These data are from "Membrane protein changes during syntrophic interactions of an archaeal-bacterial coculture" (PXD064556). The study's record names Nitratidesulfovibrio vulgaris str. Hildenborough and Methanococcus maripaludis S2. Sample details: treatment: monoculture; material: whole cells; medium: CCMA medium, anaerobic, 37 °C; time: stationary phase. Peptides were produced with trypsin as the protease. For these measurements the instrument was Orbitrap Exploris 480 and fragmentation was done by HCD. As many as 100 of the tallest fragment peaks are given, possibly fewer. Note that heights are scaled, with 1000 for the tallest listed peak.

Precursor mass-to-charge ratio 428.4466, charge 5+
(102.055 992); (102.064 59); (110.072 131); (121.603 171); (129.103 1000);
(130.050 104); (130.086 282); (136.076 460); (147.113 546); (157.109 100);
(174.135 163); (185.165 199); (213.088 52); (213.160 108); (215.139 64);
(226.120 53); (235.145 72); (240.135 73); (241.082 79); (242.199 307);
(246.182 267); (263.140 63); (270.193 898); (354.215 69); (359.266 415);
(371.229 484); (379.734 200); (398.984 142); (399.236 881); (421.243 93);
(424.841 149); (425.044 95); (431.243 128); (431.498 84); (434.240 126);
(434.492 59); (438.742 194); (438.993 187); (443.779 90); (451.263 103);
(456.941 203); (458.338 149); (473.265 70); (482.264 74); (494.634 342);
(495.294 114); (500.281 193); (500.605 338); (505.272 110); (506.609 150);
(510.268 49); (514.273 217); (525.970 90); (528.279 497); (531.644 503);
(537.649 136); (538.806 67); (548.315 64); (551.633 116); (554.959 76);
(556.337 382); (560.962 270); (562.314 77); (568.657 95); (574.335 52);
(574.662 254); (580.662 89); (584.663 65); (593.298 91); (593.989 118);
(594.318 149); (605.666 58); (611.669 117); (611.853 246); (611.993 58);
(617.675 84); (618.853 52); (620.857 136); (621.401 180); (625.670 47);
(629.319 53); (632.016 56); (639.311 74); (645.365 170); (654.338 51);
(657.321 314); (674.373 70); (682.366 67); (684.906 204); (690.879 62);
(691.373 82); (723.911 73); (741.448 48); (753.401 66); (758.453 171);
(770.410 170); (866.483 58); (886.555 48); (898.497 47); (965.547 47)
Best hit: RIEEELKEPQKHYVLVK - 0.99
Calculated monoisotopic mass: 2137.1895 Da
Precursor error: +3.3 ppm
Bonds covered: 14 of 16
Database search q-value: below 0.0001
Protein match: Conserved hypothetical archaeal protein (MMP0091, Q6M127)
Species: Methanococcus maripaludis
Annotation: [(129.10, "y1-H2O"), (102.06, "Imm-E"), (270.19, "b2"), (399.24, "b3"), (147.11, "y1"), (528.28, "b4"), (371.23, "y9 3+"), (136.08, "Imm-Y"), (359.27, "y3"), (556.34, "y9 2+"), (494.63, "y12 3+"), (657.32, "b5"), (242.20, "a2"), (130.09, "y1-NH3"), (560.96, "b13 3+"), (246.18, "y2"), (611.85, "y10-H2O 2+"), (514.27, "b8 2+"), (684.91, "y11 2+"), (456.94, "y11 3+"), (379.73, "y6 2+"), (185.17, "internal VL-CO"), (500.28, "a4"), (621.40, "y5"), (758.45, "y6"), (770.41, "b6"), (506.61, "b12 3+"), (594.32, "b14 3+ iso1"), (424.84, "prec-H2O 5+"), (458.34, "y4"), (620.86, "y10 2+"), (537.65, "y13 3+"), (110.07, "Imm-H"), (593.99, "b14 3+"), (505.27, "b8-H2O 2+"), (213.16, "internal VL"), (425.04, "prec-NH3 5+"), (443.78, "y7 2+"), (580.66, "y14 3+"), (639.31, "b5-H2O"), (235.15, "internal YV-CO"), (354.22, "internal PQK"), (682.37, "b11-NH3 2+"), (263.14, "internal YV"), (690.88, "b11 2+"), (226.12, "internal PQ"), (654.34, "internal PQKHY"), (510.27, "b4-H2O"), (886.56, "y7"), (741.45, "y12 2+"), (898.50, "b7")]